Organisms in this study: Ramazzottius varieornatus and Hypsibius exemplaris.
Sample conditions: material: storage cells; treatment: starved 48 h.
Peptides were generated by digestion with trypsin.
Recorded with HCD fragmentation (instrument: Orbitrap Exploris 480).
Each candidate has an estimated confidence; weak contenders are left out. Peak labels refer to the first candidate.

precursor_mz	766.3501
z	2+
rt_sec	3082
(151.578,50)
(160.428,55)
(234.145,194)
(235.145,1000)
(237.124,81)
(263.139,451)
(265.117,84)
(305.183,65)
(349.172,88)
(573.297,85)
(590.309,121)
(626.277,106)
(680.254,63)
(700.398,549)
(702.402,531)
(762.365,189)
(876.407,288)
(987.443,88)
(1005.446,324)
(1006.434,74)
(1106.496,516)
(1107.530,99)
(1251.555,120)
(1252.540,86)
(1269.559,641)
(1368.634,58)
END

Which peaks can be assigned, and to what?
y2 at 234.145, a2 at 235.145, internal YT-CO at 237.124, b2 at 263.139, internal YT at 265.117, y3 at 349.172, y5 at 590.309, y11-H2O++ at 626.277, y7 at 762.365, y8 at 876.407, y9-H2O at 987.443, y9 at 1005.446, y10 at 1106.496, y11-H2O at 1251.555, y11-NH3 at 1252.540, y11 at 1269.559, y12 at 1368.634

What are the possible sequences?
1) YVYTENGDQLDSK (high)

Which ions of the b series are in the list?
b2.

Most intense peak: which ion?
The peak at m/z 235.145 is the ion a2, which here means the first 2 residues (YV), charge 1+, minus CO.

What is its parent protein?
SAHS6 (RvY_02421-1, A0A1D1UJP0, Ramazzottius varieornatus), residues 117 to 129.

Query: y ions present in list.
y2, y3, y5, y7, y8, y9, y10, y11 and y12.